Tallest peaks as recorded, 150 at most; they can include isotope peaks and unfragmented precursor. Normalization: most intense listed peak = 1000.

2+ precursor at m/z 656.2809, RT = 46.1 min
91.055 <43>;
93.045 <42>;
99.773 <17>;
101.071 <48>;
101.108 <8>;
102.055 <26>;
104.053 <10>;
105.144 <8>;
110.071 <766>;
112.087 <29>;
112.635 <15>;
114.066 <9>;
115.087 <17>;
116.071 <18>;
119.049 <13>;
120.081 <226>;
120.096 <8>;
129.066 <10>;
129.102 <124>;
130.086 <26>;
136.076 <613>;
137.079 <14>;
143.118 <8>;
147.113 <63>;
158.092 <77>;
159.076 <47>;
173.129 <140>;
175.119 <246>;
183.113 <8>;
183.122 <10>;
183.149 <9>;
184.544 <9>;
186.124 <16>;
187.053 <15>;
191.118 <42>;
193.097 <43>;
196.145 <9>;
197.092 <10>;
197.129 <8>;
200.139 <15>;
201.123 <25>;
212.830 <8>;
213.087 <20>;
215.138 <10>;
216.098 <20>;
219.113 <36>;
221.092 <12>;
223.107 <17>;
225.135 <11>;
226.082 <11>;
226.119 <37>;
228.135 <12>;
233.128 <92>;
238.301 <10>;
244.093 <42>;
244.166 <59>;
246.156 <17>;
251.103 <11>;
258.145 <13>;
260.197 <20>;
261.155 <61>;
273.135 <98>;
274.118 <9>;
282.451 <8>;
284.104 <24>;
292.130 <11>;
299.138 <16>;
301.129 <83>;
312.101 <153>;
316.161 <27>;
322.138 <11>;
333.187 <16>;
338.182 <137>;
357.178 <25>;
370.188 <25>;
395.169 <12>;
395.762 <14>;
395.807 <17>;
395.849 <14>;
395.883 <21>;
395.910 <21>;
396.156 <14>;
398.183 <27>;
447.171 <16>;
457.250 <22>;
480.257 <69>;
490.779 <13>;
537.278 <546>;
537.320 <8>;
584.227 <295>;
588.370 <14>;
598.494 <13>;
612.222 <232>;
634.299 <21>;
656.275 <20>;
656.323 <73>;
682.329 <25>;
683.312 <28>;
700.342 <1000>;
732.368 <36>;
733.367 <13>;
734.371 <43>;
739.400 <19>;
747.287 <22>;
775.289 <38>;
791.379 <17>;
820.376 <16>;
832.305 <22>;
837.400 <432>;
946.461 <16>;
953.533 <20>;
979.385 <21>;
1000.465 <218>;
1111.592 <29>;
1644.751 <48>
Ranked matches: {"C(+39.99)APYHYGFSAR": "70%"}
Fragment ions:
* 700.342 = y6
* 110.071 = H immonium
* 136.076 = Y immonium
* 537.278 = y5
* 837.400 = y7
* 584.227 = a5
* 175.119 = y1
* 612.222 = b5
* 120.081 = F immonium
* 1000.465 = y8
* 312.101 = b3
* 273.135 = internal YH-CO
* 301.129 = internal YH
* 158.092 = y1-NH3
* 480.257 = y4
* 159.076 = internal SA
* 193.097 = internal YG-CO
* 775.289 = b6
* 112.087 = R-NH3 immonium
* 683.312 = y6-NH3
* 398.183 = internal PYH
* 316.161 = y3-NH3
* 682.329 = y6-H2O
* 284.104 = a3
* 832.305 = b7
* 747.287 = a6
* 979.385 = b8
* 246.156 = y2
* 333.187 = y3
* 820.376 = y7-NH3
* 187.053 = a2
* 137.079 = Y immonium iso1
* 221.092 = internal YG
* 292.130 = internal GFS
* 274.118 = internal GFS-H2O

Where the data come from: Sample: Schistosoma mansoni. Recorded for this sample: material: esophageal fragment; time: adult, 45 days after mouse infection. Proteolysis: trypsin.